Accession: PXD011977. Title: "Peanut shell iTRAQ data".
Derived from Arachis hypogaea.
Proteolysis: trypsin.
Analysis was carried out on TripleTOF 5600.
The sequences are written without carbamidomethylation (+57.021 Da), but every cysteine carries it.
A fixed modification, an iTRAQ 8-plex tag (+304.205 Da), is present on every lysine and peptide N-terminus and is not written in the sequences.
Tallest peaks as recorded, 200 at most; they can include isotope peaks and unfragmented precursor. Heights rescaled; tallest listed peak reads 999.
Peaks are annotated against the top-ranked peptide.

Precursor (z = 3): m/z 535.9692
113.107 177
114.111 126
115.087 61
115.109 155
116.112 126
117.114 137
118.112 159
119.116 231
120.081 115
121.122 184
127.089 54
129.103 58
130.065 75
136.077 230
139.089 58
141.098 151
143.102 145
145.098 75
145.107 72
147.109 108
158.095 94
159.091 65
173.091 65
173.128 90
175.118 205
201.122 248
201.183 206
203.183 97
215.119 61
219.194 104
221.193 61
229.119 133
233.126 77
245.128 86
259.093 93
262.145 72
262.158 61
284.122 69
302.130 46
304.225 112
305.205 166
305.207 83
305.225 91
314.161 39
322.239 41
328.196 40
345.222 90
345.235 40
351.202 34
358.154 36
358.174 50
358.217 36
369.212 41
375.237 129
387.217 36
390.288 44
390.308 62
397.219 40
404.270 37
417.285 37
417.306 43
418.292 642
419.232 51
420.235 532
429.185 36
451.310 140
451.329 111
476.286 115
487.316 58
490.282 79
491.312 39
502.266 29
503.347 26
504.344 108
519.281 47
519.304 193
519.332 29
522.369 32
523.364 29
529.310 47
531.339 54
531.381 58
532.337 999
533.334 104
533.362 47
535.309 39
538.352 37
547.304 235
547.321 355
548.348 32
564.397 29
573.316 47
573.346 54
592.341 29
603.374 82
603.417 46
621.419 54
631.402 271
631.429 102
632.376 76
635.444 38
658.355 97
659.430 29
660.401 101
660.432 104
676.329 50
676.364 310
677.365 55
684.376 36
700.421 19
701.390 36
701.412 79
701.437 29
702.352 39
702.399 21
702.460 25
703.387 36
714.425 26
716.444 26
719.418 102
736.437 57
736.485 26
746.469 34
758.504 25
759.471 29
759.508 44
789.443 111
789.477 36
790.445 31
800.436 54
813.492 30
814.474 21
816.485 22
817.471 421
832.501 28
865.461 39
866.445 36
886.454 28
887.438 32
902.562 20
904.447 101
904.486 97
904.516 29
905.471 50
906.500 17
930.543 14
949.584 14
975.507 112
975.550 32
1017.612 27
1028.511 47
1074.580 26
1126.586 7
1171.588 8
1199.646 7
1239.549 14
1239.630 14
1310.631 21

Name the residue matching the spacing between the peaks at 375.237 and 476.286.
The interval measures 101.049 and matches threonine (T), residue mass 101.048.

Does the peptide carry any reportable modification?
No modification to report.

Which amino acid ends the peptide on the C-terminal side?
That is arginine (R).

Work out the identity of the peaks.
  175.118 y1 +R
  262.145 y2 +S
  375.237 y3 +L
  476.286 y4 +T
  547.321 y5 +A
  676.364 y6 +E
  789.443 y7 +I
  904.486 y8 +D
  975.507 y9 +A
  1074.580 y10 +V
  418.292 b1 +L
  532.337 b2 +N
  631.402 b3 +V
  817.471 b5 +AD
  930.543 b6 +I
  158.095 y1-NH3
  245.128 y2-NH3
  529.310 y5-H2O
  658.355 y6-H2O
  886.454 y8-H2O
  887.438 y8-NH3
  1171.588 y11-NH3
  800.436 b5-NH3
  390.308 a1
  504.344 a2
  603.417 a3
  789.477 a5
  902.562 a6
  113.107 reporter
  114.111 reporter
  115.109 reporter
  116.112 reporter
  117.114 reporter
  118.112 reporter
  119.116 reporter
  121.122 reporter
  677.365 y6 13C
  790.445 y7 13C

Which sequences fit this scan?
LNVADIEATLSR
Reliability: 99%

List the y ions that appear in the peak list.
y1, y2, y3, y4, y5, y6, y7, y8, y9 and y10.

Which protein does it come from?
J domain-containing protein (Ahy_B06g085851, A0A444YVX1), residues 271 to 282; it is shared, with other genes numbering 1.

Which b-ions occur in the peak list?
b1, b2, b3, b5 and b6.